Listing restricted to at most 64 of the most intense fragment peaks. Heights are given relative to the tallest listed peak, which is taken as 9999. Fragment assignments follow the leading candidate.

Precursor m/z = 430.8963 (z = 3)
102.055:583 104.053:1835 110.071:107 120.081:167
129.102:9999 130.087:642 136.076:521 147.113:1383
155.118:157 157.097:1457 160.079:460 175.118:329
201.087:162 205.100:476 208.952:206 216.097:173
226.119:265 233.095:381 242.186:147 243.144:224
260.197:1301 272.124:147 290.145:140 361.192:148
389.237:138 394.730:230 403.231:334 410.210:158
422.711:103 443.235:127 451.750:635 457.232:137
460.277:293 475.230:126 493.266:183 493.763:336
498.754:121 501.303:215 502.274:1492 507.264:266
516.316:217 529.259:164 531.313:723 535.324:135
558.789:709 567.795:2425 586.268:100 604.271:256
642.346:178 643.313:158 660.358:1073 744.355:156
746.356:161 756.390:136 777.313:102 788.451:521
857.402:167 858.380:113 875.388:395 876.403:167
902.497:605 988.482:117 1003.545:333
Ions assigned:
102.055,imm E
104.053,imm M
129.102,a2
130.087,y1-NH3
147.113,y1
157.097,b2
201.087,EA internal
205.100,MT-CO internal
216.097,TN internal
233.095,MT internal
242.186,y2-H2O
243.144,NK internal
260.197,y2
272.124,EAA internal
389.237,y3
394.730,y7++
443.235,y8-NH3++
451.750,y8++
460.277,y4
475.230,MTNK internal
493.266,y9-H2O++
493.763,y9-NH3++
502.274,y9++
531.313,y5
558.789,y10-H2O++
567.795,y10++
642.346,y6-H2O
660.358,y6
788.451,y7
902.497,y8
1003.545,y9
Peptide: GVMTNKEAAELK
ID confidence: very strong
Mods: none
Chemical formula: C54H95N15O19S
Calculated mass: 1289.6649 Da
Explained intensity: 82%
Backbone bonds with an ion: 10 of 11

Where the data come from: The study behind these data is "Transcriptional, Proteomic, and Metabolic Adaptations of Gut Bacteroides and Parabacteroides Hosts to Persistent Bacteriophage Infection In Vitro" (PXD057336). Digestion was done with trypsin. Fragment spectra were generated by HCD and measured on Orbitrap Exploris 480.